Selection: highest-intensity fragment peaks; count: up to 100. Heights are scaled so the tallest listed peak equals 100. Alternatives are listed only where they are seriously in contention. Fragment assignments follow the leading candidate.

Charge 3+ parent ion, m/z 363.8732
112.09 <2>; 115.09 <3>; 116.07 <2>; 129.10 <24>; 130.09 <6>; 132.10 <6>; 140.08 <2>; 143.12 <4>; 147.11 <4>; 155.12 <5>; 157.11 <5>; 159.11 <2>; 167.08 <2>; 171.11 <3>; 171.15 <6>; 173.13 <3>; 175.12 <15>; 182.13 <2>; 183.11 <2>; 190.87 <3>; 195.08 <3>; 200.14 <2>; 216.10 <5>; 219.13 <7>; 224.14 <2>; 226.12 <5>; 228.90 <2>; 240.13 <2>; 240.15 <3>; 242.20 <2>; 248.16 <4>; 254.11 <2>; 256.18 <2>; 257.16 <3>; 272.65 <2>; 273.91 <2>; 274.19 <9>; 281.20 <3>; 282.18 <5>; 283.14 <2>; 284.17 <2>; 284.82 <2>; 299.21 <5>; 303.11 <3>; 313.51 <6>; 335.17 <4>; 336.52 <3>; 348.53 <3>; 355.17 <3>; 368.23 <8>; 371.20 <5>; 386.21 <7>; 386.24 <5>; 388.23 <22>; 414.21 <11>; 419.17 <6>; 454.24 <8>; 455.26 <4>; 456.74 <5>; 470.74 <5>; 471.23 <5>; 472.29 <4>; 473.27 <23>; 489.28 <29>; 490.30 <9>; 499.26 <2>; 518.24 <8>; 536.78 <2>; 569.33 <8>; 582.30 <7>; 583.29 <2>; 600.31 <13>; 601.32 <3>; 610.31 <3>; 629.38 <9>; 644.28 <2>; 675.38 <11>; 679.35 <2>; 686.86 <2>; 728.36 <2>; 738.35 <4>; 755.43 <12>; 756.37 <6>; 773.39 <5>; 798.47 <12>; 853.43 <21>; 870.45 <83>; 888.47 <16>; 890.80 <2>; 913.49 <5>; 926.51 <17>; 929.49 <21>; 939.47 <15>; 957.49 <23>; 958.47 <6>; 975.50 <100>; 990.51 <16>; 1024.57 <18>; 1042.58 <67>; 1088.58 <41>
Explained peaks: imm. R-NH3 = 112.09, y1-H2O = 157.11, y1 = 175.12, b2-H2O = 182.13, b2-NH3 = 183.11, b2 = 200.14, y2-H2O = 256.18, y2-NH3 = 257.16, y2 = 274.19, b3-H2O = 281.20, b3-NH3 = 282.18, b3 = 299.21, b4-H2O = 368.23, y3-NH3 = 371.20, b4 = 386.24, y3 = 388.23, b5-H2O = 455.26, b5 = 473.27, y4 = 489.28, y5-NH3 = 600.31, y7-H2O = 773.39
Peptide matches:
1. KAVSSQTNVR	secure, 99%
Error: +3.6 ppm
Explained intensity: 18%
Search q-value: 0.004
Source protein: Synemin (SYNM, O15061)
Position in protein: 417-426
Organism: Homo sapiens
Residues whose order the peaks leave open: K1-A2
Likely interfering peptide: RQEGRKDSL/3 at m/z 363.53, with y1 = 132.10, y2 = 219.13, b3 = 414.21, b4 = 471.23, y6 = 675.38, b6 = 755.43, b7 = 870.45, b8 = 957.49

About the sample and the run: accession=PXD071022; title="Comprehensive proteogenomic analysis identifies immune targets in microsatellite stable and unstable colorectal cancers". Sample: Homo sapiens. Sample conditions: material: primary tumor tissue (colon); clinical group: gastrointestinal stromal tumor; extract: HLA class I peptides (W6/32 immunoprecipitation). Peptides analyzed as is, no protease digest. Tandem mass spectra were obtained on Orbitrap Ascend.